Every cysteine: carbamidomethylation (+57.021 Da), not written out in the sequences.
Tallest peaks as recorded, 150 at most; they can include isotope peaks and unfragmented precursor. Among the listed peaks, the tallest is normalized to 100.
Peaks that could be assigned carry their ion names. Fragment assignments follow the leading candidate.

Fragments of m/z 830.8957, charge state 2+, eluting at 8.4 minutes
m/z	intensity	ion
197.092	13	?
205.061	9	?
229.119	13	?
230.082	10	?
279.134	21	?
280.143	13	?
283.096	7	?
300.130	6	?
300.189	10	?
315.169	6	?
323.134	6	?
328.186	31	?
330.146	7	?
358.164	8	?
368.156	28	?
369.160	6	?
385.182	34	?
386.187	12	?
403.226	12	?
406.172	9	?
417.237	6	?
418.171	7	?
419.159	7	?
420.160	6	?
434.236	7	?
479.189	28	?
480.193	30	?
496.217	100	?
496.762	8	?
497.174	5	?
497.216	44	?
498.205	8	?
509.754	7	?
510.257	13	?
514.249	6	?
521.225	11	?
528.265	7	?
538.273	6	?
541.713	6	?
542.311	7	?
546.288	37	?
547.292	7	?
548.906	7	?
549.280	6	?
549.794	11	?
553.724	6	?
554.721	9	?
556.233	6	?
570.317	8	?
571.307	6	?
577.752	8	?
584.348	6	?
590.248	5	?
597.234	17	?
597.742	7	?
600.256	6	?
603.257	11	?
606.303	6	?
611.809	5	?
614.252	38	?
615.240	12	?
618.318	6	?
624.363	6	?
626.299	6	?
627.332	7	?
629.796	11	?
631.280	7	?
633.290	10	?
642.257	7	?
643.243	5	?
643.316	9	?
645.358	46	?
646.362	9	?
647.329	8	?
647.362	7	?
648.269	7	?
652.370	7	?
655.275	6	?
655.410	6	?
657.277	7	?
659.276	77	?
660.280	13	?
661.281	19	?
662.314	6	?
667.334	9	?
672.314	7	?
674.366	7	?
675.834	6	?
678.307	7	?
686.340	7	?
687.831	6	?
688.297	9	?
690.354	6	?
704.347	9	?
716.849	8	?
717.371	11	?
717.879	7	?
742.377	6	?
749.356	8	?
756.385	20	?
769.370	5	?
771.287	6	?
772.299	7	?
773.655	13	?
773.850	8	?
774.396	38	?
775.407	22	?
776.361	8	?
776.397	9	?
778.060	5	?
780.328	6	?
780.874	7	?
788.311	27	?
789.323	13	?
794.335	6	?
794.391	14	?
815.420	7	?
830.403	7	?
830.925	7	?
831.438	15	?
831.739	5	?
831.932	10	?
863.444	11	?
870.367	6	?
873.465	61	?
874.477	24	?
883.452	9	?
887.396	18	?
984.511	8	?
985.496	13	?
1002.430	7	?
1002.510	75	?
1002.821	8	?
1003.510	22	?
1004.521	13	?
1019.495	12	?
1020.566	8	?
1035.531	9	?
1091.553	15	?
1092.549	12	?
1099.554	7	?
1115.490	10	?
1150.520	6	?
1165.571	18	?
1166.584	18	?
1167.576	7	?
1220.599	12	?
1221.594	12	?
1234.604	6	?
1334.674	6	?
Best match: none found
Precursor neutral mass: 1659.777 Da

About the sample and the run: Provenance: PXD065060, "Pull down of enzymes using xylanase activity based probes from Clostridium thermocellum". This sample is of Acetivibrio thermocellus DSM 2360 origin. Experimental condition: strain: DSM 2360; material: secretome; medium: MTC medium with cellobiose. Enzymatic digestion was performed using trypsin. Run on timsTOF HT.